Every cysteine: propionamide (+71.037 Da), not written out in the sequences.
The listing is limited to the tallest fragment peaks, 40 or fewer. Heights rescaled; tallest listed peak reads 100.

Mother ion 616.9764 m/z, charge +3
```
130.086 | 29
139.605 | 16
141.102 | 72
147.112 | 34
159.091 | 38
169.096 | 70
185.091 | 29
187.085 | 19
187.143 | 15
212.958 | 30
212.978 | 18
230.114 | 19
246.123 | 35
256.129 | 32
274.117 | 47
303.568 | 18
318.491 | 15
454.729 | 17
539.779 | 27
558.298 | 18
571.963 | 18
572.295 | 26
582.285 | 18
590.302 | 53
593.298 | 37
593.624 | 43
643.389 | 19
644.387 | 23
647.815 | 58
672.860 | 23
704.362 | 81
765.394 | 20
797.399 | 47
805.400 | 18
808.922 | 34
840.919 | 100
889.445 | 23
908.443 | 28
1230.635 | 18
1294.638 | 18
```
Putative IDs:
  APSWIDTGLSEM(ox)RLEK 99%
PTMs: oxidation on M12
Elemental formula: C80H129N21O27S
Monoisotopic mass: 1847.9087 Da
Precursor mass error: -0.7 ppm
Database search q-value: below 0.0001
From protein: Alpha-crystallin B chain (CRYAB, P02510)
Annotation: 840.92: y14(2+); 704.36: y12(2+); 141.10: a2; 169.10: b2; 647.82: y11(2+); 590.30: y10(2+); 797.40: y13(2+); 274.12: int(SW); 159.09: imm(W); 593.30: y15(3+); 246.12: int(SW-CO); 808.92: y14-CH4SO(2+); 147.11: y1; 256.13: b3; 130.09: y1-NH3; 185.09: int(PS); 908.44: y7; 539.78: y9(2+); 889.45: y15(2+); 1294.64: y11; 1230.64: y11-CH4SO; 454.73: y7(2+)

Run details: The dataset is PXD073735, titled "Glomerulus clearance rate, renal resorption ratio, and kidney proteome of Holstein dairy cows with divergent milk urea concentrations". The sample comes from Bos taurus. Enzymatic digestion was performed using trypsin. Note that the instrument was Q Exactive HF.